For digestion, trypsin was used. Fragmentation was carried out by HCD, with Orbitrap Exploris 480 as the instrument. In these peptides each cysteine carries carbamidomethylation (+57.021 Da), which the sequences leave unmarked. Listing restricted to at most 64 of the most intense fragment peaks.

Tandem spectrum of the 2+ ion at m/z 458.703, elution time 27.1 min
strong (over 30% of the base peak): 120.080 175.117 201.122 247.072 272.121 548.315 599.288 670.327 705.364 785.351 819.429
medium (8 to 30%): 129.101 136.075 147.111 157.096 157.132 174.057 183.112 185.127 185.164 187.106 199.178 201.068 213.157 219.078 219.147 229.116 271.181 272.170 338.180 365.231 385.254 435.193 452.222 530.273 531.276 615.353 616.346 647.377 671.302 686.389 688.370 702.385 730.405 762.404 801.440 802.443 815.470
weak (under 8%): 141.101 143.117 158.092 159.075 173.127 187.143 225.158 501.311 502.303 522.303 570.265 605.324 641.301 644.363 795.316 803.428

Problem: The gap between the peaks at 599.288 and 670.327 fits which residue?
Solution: Observed 71.039, residue mass 71.037, matched to alanine (A).

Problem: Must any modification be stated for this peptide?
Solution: No reportable modification.

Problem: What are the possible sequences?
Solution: MDAFNYR
How sure: 0.99

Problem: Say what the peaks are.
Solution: 120.080 immonium F | 136.075 immonium Y | 158.092 y1-NH3 | 175.117 y1 | 219.078 a2 | 247.072 b2 | 338.180 y2 | 435.193 y3-NH3 | 452.222 y3 | 599.288 y4 | 670.327 y5 | 785.351 y6

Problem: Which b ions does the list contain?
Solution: b2.

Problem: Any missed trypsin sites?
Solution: No, none.

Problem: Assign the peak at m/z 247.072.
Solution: The peak at m/z 247.072 is assigned to b2, which represents the first 2 residues (MD), charge 1+.